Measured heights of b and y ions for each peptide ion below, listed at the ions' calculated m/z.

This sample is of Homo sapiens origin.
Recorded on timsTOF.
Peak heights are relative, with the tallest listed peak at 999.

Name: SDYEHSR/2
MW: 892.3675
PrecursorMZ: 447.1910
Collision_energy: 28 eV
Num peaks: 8
262.151 239 y2
366.130 400 b3
399.210 441 y3
495.172 364 b4
528.253 508 y4
632.231 225 b5
691.316 310 y5
806.343 999 y6

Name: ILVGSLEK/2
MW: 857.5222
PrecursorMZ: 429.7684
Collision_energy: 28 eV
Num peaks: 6
276.155 503 y2
389.239 590 y3
476.271 516 y4
533.293 845 y5
632.361 999 y6
745.445 550 y7

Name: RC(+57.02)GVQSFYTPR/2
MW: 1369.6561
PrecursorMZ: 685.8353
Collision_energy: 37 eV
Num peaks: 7
272.172 859 y2
683.351 999 y5
770.383 430 y6
835.388 669 b7
998.451 579 b8
1099.499 589 b9
1214.562 819 y10

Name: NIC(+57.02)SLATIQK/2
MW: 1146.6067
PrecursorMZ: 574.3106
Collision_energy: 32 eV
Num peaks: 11
228.134 745 b2
275.171 716 y2
388.165 716 b3
388.255 924 y3
475.197 358 b4
489.303 418 y4
560.340 477 y5
659.318 403 b6
673.424 365 y6
760.456 485 y7
920.487 999 y8

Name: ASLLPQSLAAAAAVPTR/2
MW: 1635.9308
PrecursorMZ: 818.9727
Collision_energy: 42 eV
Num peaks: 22
272.160 999 b3
276.167 517 y2
373.219 797 y3
385.245 517 b4
472.288 398 y4
482.297 566 b5
543.325 664 y5
610.356 161 b6
614.362 224 y6
685.399 517 y7
697.388 356 b7
756.436 887 y8
810.472 566 b8
827.473 692 y9
881.509 475 b9
940.557 426 y10
1027.589 636 y11
1155.648 426 y12
1165.658 251 b13
1252.701 608 y13
1264.726 349 b14
1365.785 622 y14

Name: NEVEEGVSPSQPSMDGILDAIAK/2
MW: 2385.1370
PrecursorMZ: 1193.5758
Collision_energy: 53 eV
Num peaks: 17
343.161 270 b3
402.271 718 y4
472.204 770 b4
517.298 614 y5
601.246 853 b5
630.382 958 y6
658.268 708 b6
757.336 635 b7
800.488 635 y8
844.368 947 b8
915.515 968 y9
1133.587 343 y11
1156.512 468 b11
1230.640 312 y12
1253.564 281 b12
1471.637 999 b14
1542.783 500 y15